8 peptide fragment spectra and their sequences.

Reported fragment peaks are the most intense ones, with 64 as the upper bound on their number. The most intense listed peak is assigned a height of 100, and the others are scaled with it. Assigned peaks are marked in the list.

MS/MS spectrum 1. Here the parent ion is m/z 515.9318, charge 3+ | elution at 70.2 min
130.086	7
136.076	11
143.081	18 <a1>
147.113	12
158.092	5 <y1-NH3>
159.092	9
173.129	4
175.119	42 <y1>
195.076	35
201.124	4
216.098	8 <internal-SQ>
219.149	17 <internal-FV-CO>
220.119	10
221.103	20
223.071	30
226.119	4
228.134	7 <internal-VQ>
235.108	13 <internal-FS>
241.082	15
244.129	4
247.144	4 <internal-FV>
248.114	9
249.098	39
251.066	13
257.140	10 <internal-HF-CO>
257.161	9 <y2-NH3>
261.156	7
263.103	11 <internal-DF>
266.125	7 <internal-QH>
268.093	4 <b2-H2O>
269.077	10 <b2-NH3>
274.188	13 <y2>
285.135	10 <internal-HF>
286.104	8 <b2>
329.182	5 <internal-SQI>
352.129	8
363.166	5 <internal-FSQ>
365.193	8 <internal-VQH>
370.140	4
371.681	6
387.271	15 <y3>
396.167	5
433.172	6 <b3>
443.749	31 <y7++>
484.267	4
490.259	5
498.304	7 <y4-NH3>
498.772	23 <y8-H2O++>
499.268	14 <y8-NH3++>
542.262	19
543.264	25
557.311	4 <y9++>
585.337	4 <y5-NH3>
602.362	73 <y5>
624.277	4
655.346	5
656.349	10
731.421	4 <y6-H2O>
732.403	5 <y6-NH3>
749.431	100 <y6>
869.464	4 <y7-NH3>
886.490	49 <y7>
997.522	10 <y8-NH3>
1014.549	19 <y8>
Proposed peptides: {"(ac)-QDFVQHFSQIVR": 0.99}

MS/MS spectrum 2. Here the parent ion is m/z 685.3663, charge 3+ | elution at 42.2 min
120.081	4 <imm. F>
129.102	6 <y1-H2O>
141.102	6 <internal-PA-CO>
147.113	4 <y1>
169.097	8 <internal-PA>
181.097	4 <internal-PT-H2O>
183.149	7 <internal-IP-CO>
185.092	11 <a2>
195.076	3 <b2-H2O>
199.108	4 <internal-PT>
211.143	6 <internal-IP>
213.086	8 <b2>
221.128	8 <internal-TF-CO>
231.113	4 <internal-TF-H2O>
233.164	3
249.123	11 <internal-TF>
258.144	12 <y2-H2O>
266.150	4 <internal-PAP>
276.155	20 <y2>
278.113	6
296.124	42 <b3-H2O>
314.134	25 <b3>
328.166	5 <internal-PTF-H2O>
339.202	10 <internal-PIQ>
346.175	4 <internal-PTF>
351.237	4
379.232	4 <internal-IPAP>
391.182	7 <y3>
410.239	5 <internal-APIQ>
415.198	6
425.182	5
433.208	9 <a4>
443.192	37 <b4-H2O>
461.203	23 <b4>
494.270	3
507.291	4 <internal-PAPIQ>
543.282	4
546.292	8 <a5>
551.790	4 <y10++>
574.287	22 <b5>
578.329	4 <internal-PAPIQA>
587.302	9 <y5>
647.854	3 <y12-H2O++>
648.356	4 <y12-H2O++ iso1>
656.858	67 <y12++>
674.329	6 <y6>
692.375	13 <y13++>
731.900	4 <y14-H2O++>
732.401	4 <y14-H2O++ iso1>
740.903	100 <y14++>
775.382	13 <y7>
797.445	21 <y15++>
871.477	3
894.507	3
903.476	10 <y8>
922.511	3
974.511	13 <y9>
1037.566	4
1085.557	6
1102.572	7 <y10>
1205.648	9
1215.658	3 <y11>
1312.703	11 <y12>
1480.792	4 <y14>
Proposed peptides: {"DPTFIPAPIQAKTSPVDEK": 0.99}

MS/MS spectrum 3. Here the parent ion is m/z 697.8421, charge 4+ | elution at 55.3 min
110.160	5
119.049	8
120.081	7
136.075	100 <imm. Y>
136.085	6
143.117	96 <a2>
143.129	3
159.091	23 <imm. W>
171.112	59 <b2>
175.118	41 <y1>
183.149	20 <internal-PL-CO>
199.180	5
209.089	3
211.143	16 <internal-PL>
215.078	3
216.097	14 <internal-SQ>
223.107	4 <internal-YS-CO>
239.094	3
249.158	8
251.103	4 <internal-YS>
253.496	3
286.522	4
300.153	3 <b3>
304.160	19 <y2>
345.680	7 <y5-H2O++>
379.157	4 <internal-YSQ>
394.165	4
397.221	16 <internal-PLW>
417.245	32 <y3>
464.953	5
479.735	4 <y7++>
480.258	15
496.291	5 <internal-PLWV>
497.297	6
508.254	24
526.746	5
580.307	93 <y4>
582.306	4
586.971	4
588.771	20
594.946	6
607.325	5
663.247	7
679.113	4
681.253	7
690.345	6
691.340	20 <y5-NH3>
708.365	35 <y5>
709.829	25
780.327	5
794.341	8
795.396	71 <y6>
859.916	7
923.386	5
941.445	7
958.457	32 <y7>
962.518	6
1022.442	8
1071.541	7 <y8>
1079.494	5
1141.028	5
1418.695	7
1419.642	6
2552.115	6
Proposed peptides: {"AVEPLWVEGAGHNDIELYSQYLER": 0.90}

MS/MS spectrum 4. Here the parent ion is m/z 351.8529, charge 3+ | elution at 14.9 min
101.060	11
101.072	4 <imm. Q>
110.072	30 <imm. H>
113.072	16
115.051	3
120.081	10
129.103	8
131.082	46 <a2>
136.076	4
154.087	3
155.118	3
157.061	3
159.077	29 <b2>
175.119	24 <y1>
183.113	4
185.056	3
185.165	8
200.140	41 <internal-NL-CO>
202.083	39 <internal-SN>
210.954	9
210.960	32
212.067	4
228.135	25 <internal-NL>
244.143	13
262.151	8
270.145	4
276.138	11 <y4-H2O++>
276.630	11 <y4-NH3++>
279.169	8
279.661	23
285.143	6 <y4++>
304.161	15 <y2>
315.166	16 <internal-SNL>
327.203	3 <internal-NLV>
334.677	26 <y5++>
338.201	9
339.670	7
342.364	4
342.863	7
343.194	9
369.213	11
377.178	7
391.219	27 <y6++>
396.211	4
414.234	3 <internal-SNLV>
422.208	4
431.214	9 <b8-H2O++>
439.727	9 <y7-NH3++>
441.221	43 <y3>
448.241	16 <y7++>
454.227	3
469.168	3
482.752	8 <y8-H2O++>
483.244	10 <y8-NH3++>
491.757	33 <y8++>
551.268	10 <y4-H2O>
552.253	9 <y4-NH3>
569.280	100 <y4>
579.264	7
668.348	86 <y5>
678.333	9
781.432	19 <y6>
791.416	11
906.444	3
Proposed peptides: {"ASNLVQHER": 0.99}

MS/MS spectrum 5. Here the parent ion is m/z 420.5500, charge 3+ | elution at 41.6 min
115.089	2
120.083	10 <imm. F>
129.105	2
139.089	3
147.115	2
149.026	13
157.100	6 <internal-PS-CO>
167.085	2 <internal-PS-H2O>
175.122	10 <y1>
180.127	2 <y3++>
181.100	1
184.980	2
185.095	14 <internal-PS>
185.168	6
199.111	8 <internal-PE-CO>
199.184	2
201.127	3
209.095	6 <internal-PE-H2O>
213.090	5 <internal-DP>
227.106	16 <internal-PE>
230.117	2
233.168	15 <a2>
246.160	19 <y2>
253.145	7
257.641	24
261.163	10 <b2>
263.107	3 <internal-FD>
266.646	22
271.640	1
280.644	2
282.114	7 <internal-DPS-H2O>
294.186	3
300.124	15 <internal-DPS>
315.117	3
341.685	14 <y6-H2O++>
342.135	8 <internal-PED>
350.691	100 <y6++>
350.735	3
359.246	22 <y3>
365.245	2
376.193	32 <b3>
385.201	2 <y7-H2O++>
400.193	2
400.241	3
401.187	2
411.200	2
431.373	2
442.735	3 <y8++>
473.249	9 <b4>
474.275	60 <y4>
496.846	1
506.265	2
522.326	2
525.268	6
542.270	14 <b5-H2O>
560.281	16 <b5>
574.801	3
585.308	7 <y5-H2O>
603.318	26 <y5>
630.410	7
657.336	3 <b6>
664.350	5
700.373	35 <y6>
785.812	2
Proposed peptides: {"IFDPSPEDIAR": 0.99}

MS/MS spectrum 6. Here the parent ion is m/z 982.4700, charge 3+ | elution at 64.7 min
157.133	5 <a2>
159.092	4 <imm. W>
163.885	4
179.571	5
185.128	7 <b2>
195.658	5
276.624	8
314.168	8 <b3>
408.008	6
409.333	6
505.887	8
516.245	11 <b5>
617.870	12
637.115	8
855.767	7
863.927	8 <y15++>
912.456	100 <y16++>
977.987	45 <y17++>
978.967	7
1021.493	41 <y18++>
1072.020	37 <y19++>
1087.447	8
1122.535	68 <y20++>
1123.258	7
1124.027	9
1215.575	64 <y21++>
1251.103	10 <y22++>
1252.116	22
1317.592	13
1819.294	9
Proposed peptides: {"LAEMAWTTSMPAPTTTTPEEEERPLR": 0.90}

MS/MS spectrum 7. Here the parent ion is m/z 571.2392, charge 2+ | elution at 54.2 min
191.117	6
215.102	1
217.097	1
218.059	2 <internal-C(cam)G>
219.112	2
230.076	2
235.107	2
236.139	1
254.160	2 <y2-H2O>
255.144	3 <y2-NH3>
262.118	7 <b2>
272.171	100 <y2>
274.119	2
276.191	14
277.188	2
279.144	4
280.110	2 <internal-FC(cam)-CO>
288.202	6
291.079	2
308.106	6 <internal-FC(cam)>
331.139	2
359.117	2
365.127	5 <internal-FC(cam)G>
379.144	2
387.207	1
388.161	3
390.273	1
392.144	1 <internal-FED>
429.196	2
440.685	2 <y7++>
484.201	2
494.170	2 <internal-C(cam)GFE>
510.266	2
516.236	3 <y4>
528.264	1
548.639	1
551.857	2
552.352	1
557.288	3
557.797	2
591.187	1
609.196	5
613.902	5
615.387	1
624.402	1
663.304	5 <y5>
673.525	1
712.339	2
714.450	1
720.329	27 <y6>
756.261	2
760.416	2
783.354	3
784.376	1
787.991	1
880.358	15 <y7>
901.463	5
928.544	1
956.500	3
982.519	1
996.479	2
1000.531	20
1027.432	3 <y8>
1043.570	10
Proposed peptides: {"(carb)-AFC(cam)GFEDPR": 0.99}

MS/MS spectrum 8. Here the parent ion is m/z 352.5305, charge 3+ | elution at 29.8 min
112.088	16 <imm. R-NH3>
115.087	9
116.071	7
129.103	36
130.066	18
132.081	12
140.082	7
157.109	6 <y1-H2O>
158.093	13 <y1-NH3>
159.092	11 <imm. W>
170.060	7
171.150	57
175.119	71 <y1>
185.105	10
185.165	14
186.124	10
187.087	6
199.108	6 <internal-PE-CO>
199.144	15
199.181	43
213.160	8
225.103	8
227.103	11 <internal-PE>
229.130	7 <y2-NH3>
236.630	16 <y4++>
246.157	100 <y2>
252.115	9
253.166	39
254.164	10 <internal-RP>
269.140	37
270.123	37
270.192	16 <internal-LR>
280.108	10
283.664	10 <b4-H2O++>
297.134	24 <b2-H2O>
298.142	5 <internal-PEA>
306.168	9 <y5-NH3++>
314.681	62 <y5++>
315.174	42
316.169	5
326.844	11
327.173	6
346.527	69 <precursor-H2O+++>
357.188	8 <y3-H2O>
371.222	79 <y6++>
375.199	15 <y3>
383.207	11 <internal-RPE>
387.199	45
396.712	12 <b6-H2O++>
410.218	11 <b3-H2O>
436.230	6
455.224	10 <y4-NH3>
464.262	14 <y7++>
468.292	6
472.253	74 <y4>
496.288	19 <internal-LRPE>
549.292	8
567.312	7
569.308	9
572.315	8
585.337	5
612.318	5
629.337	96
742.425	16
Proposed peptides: {"QWLRPEAR": 0.99}

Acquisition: The sample was sourced from Homo sapiens. Protein cleavage by trypsin. Fragmentation used: HCD.